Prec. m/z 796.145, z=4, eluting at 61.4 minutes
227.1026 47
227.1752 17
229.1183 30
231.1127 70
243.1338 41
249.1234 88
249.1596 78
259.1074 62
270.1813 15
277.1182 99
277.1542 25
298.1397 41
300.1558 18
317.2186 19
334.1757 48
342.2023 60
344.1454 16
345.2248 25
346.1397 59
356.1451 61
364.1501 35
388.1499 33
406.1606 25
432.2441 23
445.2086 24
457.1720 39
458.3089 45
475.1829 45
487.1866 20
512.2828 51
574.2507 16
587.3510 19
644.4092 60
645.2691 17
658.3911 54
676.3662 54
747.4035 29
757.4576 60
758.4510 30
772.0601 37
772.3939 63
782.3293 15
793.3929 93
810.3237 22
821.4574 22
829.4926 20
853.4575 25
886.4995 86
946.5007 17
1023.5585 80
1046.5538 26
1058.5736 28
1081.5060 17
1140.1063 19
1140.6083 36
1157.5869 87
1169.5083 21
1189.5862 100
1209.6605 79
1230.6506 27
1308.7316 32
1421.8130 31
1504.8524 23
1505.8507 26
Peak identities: 345.2248 y3, 458.3089 y4, 587.3510 y5, 658.3911 y6, 757.4576 y7, 886.4995 y8, 1023.5585 y9, 512.2828 y9^2+, 1209.6605 y11, 1308.7316 y12, 1421.8130 y13, 853.4575 y15^2+, 946.5007 y16^2+, 1189.5862 y20^2+, 793.3929 y20^3+, 342.2023 b3, 1504.8524 y14-CH4SO, 821.4574 y15-CH4SO^2+, 1157.5869 y20-CH4SO^2+, 300.1558 internal-EVA, 346.1397 internal-FES-H2O, 356.1451 internal-PEE, 364.1501 internal-FES, 388.1499 internal-EFE-H2O, 406.1606 internal-EFE, 487.1866 internal-PEEM, 810.3237 internal-PEEMWH, 1505.8507 y14-CH4SO isotope
Shortlist:
* VIEFESVPEEMWHM(+15.99)LVSVHEVAEIAVR - 0.98
Modifications: oxidation on M14 | Protein: DUF3069 domain-containing protein (VSAL_II0586, B6ERK7) | Location: 24-50 | Residues whose order the peaks leave open: V1-E3, F4-V7, P8-M11, H13-M14, S17-V18, A25-R27

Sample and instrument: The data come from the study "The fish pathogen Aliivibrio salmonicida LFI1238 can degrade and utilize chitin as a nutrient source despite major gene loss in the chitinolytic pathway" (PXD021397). Species: Aliivibrio salmonicida LFI1238. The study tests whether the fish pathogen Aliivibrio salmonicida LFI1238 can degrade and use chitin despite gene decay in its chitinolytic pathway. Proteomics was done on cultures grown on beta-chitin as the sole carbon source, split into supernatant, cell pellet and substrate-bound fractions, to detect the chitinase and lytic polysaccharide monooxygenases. Digested with trypsin. MS instrument: Q Exactive | fragmentation: HCD.